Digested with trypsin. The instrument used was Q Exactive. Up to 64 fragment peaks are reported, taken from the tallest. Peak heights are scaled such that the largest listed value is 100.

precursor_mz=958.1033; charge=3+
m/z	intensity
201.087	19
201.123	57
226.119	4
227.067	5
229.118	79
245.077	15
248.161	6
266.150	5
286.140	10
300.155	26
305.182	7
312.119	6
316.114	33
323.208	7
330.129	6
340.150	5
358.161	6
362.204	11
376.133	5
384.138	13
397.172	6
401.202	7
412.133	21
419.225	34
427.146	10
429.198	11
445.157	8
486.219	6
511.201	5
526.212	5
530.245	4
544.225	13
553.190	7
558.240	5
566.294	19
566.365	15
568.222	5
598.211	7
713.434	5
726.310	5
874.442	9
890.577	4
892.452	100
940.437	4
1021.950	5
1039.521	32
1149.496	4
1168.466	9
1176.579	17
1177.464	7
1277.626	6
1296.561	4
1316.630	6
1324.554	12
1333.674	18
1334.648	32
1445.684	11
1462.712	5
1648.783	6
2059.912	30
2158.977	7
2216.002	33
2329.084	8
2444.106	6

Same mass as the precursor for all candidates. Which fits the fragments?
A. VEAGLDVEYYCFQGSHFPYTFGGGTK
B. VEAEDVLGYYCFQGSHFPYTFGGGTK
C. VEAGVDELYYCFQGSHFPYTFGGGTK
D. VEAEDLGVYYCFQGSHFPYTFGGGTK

Pick D, VEAEDLGVYYCFQGSHFPYTFGGGTK. Ion matches (b and y): 9 for A, 13 for B, 9 for C and 15 for D.

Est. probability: 0.99
Fragment annotation:
201.12  a2
229.12  b2
248.16  y2
286.14  int. DLG
300.16  b3
305.18  y3
312.12  int. EAE-18
316.11  int. AED
330.13  int. EAE
340.15  int. EDL-18
358.16  int. EDL
362.20  y4
401.20  a4
419.23  y5
429.20  b4
445.16  int. EAED
526.21  b5-18
544.23  b5
566.29  y6
1021.95  b18(2+)
2059.91  y18
2158.98  y19
2216.00  y20
2329.08  y21
2444.11  y22